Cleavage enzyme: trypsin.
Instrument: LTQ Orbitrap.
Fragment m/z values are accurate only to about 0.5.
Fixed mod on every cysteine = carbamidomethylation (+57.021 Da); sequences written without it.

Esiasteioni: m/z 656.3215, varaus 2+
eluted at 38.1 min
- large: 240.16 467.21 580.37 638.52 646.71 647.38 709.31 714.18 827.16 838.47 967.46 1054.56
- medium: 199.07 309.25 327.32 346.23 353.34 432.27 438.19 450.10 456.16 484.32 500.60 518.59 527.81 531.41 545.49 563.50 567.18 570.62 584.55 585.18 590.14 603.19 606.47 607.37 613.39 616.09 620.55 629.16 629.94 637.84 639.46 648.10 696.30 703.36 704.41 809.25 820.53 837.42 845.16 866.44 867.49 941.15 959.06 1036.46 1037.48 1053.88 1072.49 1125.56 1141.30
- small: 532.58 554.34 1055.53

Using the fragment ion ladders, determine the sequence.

The precursor's neutral mass is 1310.628 Da, given m/z 656.3215 and charge 2+.

The y-ion series, read from the C-terminus, with a start of 19.018 (water plus a proton):
y 240.16: +221.14 = a gap (residues unknown)
y 353.34: +113.18 = L/I
y 467.21: +113.87 = N
y 580.37: +113.16 = L/I
y 709.31: +128.94 = E
y 838.47: +129.16 = E
y 967.46: +128.99 = E
y 1054.56: +87.10 = S
y 1125.56: +71.00 = A
Delta (MH+ - last y): 186.08 = possibly W, or A + D, or E + G, or S + V (order not shown)

We read the b series from the N-terminus, starting from a proton (1.007):
b 603.19: +602.18 = a gap (residues unknown)
b 1072.49: +469.30 = a gap (residues unknown)
Step from the last b ion to MH+ less water: 221.14 = a gap (residues unknown)

These singly charged ions give only part of the sequence: {186.08}ASEEELNL{221.14}. Mass does not tell L from I, so L stands for either.

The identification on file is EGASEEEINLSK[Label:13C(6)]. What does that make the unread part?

The gap of 186.08 is EG, calculated 186.064.
The gap of 221.14 is SK[Label:13C(6)], calculated 221.147.
Total: 1310.630 Da calculated, 1310.628 Da from the precursor.

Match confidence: 99%
Explained peaks: 240.16 -> y2, 346.23 -> y6-H2O^2, 353.34 -> y3, 456.16 -> b5-H2O, 467.21 -> y4, 484.32 -> y8^2, 527.81 -> y9^2, 554.34 -> y10-H2O^2, 580.37 -> y5, 585.18 -> b6-H2O, 603.19 -> b6, 647.38 -> precursor-H2O^2, 709.31 -> y6, 714.18 -> b7-H2O, 820.53 -> y7-H2O, 838.47 -> y7, 967.46 -> y8, 1036.46 -> y9-H2O, 1054.56 -> y9, 1072.49 -> b10, 1125.56 -> y10